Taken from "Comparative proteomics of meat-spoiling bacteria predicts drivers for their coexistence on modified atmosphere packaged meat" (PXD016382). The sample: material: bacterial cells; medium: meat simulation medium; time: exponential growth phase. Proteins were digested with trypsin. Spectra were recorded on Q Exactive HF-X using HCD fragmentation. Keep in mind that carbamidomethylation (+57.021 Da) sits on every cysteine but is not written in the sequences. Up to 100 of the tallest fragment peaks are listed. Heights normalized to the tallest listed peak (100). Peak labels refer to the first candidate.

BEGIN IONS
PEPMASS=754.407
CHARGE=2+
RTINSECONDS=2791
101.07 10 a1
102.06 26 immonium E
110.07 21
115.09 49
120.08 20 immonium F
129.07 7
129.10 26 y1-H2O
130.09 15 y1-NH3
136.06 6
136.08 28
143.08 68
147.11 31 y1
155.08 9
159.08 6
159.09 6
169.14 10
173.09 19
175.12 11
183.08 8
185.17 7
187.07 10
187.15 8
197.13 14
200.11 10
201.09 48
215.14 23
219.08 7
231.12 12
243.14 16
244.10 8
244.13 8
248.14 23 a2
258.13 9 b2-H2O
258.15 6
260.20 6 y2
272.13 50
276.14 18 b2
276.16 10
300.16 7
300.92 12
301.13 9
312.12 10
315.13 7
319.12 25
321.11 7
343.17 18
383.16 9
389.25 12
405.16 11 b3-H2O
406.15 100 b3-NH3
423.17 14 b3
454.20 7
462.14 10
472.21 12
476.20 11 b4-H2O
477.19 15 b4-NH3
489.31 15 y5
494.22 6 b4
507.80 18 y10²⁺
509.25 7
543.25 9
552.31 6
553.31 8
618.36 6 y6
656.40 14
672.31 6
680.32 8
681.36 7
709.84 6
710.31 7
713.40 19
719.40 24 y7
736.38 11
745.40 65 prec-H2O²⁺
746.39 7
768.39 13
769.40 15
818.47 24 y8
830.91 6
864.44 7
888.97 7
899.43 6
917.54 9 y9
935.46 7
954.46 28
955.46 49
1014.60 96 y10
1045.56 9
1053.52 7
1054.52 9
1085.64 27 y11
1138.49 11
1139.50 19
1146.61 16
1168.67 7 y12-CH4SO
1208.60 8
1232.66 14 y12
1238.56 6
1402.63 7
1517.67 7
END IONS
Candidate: QFM[Oxidation]APVVTEGTALK [almost certain, 99%]
Modifications: oxidation on M3
Elemental formula: C67H110N16O21S
Bond coverage: 10 of 13
Residues the ladder does not order: Q1-F2, G10-A12